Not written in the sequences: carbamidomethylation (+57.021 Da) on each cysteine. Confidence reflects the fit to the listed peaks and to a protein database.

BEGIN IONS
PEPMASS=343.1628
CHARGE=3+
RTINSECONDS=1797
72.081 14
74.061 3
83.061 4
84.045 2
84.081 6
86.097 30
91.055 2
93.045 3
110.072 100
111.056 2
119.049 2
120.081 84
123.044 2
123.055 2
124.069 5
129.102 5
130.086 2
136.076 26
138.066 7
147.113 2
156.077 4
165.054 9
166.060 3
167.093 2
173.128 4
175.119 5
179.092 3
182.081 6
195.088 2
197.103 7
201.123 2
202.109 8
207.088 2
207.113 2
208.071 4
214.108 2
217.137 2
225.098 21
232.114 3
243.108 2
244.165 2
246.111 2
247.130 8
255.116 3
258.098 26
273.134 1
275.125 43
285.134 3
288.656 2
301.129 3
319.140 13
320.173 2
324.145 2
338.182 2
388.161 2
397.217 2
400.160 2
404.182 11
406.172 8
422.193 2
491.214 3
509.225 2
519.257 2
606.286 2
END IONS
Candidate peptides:
#1 SVFGQMCAK (prob. 55%)
Peak identities:
imm. V: 72.081
y1++: 74.061
imm. Q-NH3: 84.045
imm. K-NH3: 84.081
imm. F: 120.081
y1-H2O: 129.102
y1-NH3: 130.086
y1: 147.113
y2-NH3: 201.123
y4++: 255.116
y5++: 319.140
y4-H2O: 491.214
y4: 509.225
b5: 519.257

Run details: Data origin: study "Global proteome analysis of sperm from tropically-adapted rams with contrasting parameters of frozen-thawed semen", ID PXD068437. The specimen is from Ovis aries. The peptides result from digestion with trypsin. The data come from Q Exactive Plus.